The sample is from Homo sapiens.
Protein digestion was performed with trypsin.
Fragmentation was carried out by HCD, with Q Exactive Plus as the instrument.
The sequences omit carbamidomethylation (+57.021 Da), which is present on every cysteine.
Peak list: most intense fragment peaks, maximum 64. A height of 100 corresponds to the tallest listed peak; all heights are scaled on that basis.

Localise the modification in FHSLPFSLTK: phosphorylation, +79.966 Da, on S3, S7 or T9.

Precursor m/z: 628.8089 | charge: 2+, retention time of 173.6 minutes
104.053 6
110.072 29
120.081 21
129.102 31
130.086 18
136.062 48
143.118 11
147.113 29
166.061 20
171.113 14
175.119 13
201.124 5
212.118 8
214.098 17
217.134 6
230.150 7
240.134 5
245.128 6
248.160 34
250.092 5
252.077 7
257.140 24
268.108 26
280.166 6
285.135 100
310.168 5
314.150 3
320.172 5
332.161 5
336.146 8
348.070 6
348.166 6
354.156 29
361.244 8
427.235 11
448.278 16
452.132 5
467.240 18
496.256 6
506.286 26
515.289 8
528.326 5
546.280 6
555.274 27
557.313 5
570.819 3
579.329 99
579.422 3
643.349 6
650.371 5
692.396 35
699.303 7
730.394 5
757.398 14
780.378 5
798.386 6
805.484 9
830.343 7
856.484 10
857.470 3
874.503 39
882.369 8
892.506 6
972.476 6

The site of modification is S3; the peptide is FHS(ph)LPFSLTK. For y4 at 448.278, y6 at 692.396 and y7 at 805.484, S3 gives a match and placement on S7 gives none. The ions y2 at 248.160, y4 at 448.278 and y6 at 692.396 fit S3 and not T9.

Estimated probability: 99%
Fragment ions: 110.072 (imm(H)); 120.081 (imm(F)); 129.102 (y1-H2O); 130.086 (y1-NH3); 147.113 (y1); 201.124 (int(SL)); 217.134 (int(PF-CO)); 230.150 (y2-H2O); 245.128 (int(PF)); 248.160 (y2); 257.140 (a2); 285.135 (b2); 314.150 (int(PFS-H2O)); 332.161 (int(PFS)); 354.156 (b3-H3PO4); 361.244 (y3); 448.278 (y4); 452.132 (b3); 467.240 (b4-H3PO4); 506.286 (y9-H3PO4(2+)); 555.274 (y9(2+)); 692.396 (y6); 798.386 (b7-H3PO4); 805.484 (y7); 874.503 (y8-H3PO4); 972.476 (y8)